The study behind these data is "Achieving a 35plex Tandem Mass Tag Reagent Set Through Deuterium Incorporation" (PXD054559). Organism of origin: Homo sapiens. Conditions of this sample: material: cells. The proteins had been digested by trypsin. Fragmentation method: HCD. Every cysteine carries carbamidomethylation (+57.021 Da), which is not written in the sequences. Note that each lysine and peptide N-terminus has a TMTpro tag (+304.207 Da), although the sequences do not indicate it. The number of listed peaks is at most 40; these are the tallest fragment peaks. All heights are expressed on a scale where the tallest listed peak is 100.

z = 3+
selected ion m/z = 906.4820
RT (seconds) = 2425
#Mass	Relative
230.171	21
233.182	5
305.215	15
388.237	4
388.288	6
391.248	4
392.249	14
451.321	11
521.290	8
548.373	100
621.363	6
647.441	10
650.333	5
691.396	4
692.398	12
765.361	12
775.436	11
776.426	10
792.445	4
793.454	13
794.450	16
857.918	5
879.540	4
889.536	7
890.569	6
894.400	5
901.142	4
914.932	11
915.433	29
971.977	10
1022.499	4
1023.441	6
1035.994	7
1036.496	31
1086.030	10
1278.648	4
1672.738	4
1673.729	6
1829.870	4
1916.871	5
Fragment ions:
y1: 451.321
y2: 548.373
y3: 647.441
b1: 392.249
b2: 521.290
b3: 650.333
b4: 765.361
b5: 894.400
b6: 1023.441
b10^2: 914.932
b12^2: 1035.994
int EEK: 691.396
whole tag: 305.215
Hits:
1) SEEDEEKEEDIEVPK (99%)
Molecular formula: C98[13C]21H192N20[15N]6O44 | Calculated monoisotopic mass: 2716.4112 Da | Precursor mass error: +4.8 ppm | Matched intensity: 46% | Bonds covered: 10 of 14 | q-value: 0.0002 | Protein: Endoribonuclease Dicer (DICER1, Q9UPY3) | Protein positions: 1792-1806 | Organism: Homo sapiens | Residues the ladder does not order: K7-D10, I11-E12